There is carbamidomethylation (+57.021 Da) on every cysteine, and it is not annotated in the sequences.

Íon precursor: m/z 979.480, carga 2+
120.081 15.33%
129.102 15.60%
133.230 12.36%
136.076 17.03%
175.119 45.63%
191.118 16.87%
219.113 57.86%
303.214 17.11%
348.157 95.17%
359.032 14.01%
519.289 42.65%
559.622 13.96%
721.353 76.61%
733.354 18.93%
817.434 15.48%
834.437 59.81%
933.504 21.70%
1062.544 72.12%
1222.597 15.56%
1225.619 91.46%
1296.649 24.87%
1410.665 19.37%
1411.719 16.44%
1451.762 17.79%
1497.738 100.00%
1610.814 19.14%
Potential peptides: {"FAEISNAYEVISDSEKR": "99%"}
PTMs: none
Calculated mass: 1956.9429 Da
Intensity explained: 85%
Cleavages seen: 12 of 16
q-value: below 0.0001
Source protein: DnaJ protein ERDJ3B (LOC101246562, A0A3Q7F107)
Residues: 69-85
Organism: Solanum lycopersicum
Explained peaks: 120.081 Imm-F, 136.076 Imm-Y, 175.119 y1, 191.118 a2, 219.113 b2, 303.214 y2, 348.157 b3, 519.289 y4, 721.353 y6, 733.354 b7, 834.437 y7, 933.504 y8, 1062.544 y9, 1225.619 y10, 1296.649 y11, 1497.738 y13, 1610.814 y14

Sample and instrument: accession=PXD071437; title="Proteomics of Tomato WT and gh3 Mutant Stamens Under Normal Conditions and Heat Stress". Sample species: Solanum lycopersicum. Conditions of this sample: strain: Micro-Tom; material: stamens from 10 mm floral buds. The proteins underwent trypsin digestion. Tandem mass spectra were obtained on Q Exactive.